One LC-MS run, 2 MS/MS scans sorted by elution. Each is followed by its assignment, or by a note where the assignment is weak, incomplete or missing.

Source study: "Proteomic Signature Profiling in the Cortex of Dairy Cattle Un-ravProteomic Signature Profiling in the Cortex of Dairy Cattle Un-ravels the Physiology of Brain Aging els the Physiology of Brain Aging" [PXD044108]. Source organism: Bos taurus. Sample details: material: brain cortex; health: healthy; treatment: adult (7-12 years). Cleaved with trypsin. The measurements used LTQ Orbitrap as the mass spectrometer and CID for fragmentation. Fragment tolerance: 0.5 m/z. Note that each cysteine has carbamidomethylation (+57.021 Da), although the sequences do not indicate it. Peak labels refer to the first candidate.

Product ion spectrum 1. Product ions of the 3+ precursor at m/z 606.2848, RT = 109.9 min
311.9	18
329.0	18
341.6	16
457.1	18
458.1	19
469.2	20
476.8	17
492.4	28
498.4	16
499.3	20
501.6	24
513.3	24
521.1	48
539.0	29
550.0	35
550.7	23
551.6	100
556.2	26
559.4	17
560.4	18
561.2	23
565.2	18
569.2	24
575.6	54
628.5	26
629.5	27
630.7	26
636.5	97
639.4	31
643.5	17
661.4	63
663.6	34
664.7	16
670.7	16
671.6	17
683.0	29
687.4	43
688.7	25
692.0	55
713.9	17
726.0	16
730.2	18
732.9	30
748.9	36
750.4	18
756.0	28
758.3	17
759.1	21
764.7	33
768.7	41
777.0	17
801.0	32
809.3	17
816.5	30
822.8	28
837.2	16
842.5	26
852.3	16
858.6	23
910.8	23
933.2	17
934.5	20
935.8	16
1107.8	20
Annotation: nothing assigned
Interpretation: not identified
Precursor neutral mass: 1815.833 Da

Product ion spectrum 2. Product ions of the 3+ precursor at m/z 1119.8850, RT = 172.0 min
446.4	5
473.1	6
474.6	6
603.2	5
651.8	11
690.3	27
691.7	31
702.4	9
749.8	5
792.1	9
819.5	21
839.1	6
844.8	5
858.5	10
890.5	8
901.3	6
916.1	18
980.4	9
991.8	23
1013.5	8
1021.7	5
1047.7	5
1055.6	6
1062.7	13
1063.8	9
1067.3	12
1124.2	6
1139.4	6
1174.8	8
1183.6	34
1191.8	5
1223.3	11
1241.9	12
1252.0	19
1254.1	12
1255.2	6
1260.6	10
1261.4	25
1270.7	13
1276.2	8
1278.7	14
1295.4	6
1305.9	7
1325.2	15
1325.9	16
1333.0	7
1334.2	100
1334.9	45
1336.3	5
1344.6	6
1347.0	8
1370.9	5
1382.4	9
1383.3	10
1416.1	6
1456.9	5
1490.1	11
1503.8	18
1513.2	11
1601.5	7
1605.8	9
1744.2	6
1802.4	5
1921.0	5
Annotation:
b24^2	1334.2
b21^2	1183.6
y6	690.3
y9	991.8
y7	819.5
b27-H2O^2	1503.8
b24-H2O^2	1325.2
y10	1062.7
b27^2	1513.2
b29^2	1605.8
y10+i	1063.8
y8	890.5
b21-H2O^2	1174.8
y4	446.4
y18-NH3	1921.0
Interpretation: VENHYDFQDIASVVALTQTYATAEPFIDAK with an M+1 precursor [fairly confident]
PTMs: none | Calculated mass: 3355.6249 Da | Explained intensity: 39% | Precursor neutral mass: 3356.633 Da (M+1 peak)